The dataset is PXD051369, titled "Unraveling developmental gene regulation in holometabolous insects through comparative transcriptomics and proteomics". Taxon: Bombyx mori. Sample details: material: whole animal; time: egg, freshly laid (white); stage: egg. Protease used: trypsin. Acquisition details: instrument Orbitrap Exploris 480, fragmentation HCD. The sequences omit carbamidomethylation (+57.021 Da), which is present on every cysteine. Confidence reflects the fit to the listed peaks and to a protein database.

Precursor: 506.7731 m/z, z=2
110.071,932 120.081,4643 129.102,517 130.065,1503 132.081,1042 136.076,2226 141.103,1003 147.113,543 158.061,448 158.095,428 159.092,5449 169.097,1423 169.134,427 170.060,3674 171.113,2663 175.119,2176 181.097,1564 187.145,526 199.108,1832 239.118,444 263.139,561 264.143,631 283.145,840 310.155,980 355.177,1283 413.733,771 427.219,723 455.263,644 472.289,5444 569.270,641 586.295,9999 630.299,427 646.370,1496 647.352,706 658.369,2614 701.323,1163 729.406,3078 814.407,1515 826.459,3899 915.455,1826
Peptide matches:
  WPAWPVTR	secure, 99%
Modified residues: none | Elemental formula: C50H69N13O10 | Calculated monoisotopic mass: 1011.5290 Da | Intensity explained: 35% | Bond coverage: 5 of 7 | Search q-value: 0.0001 | Protein: ATP-citrate synthase (A0A8R2R5N8) | Position in protein: 987-994 | Species: Bombyx mori | Stretches of unproven order: P5-T7
Peak identities:
159.092  immonium W
472.289  y4+
826.459  y7+
729.406  y6+
658.369  y5+
175.119  y1+
355.177  b3+
413.733  y7++
455.263  y4-NH3+
158.095  y1-NH3+